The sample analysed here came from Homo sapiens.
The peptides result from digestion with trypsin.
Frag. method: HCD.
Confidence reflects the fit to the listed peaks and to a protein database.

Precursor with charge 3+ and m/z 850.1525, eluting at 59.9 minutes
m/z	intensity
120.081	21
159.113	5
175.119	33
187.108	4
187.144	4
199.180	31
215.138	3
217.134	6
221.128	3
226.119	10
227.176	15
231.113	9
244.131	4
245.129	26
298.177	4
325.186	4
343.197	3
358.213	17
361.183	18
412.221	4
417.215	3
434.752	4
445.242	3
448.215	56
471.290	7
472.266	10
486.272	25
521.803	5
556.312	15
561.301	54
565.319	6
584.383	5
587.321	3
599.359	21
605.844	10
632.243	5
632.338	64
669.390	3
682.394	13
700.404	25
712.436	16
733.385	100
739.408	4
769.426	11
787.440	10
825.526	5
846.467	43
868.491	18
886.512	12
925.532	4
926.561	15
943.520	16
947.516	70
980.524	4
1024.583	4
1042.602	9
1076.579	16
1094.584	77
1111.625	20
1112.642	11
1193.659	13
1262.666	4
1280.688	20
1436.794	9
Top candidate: LIPFIQLTSVGVSVFTLTALSADR
Reliability: near certain, 99%
Close rivals: none
Elemental formula: C118H194N28O34 | Error: +1.7 ppm | Explained intensity: 78% | Backbone bonds with an ion: 16 of 23 | From protein: Gastrin-releasing peptide receptor (GRPR, P30550) | Taxon: Homo sapiens | Measured neutral mass: 2547.436 Da | Order taken from the database: P3-I5, S9-V12, A22-D23
Fragment ions: Imm-F 120.081; internal SV-28 159.113; y1 175.119; internal SV 187.108; internal LT-28 187.144; a2 199.180; internal LT 215.138; internal PF-28 217.134; internal SVG-18 226.119; b2 227.176; internal SVG 244.131; internal PF 245.129; internal QLT-18 325.186; internal QLT 343.197; internal IPF 358.213; y3 361.183; y4 448.215; internal PFIQ 486.272; y5 561.301; b5 584.383; internal PFIQL 599.359; y6 632.338; internal PFIQLT 700.404; b6 712.436; y7 733.385; b7 825.526; y8 846.467; b8 926.561; y9 947.516; y10-18 1076.579; y10 1094.584; y11 1193.659; y12-18 1262.666; y12 1280.688